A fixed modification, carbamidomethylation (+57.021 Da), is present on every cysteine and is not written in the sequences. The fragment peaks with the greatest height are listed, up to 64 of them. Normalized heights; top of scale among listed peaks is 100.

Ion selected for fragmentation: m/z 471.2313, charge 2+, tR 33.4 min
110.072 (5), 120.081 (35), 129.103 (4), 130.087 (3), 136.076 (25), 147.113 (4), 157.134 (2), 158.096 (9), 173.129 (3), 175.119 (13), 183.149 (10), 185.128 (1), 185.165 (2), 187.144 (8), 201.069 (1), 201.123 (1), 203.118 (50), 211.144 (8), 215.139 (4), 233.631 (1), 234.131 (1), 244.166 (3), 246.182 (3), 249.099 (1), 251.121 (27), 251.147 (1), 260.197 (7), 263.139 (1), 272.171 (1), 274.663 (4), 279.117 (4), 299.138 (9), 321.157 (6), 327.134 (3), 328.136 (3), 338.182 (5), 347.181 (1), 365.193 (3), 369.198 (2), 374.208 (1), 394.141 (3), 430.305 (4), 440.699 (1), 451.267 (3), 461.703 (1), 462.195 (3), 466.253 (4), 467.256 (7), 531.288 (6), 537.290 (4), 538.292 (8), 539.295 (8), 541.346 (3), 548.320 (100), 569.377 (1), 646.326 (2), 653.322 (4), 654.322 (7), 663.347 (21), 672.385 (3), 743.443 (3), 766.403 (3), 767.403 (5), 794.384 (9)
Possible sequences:
1. FMDPIYR, probability 99%
PTMs: none; Elemental formula: C44H64N10O11S; Monoisotopic mass: 940.4477 Da; Precursor mass error: +0.4 ppm; Explained intensity: 57%; Protein: Histone-lysine N-methyltransferase MECOM (MECOM, Q03112); Location: 824-830; Taxon: Homo sapiens; Observed mass: 940.448 Da
Annotation:
ion	m/z
y1+	175.119
y2+	338.182
y3+	451.267
y4+	548.320
y4++	274.663
y5+	663.347
y6+	794.384
b2+	279.117
b3+	394.141
y2-NH3+	321.157
y4-NH3+	531.288
y5-NH3+	646.326
a2+	251.121
internal PI-CO	183.149
internal PI	211.144
internal PIY	374.208
Imm-F	120.081
Imm-Y	136.076

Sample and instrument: Sample source (organism): Homo sapiens. The fragments were produced by HCD.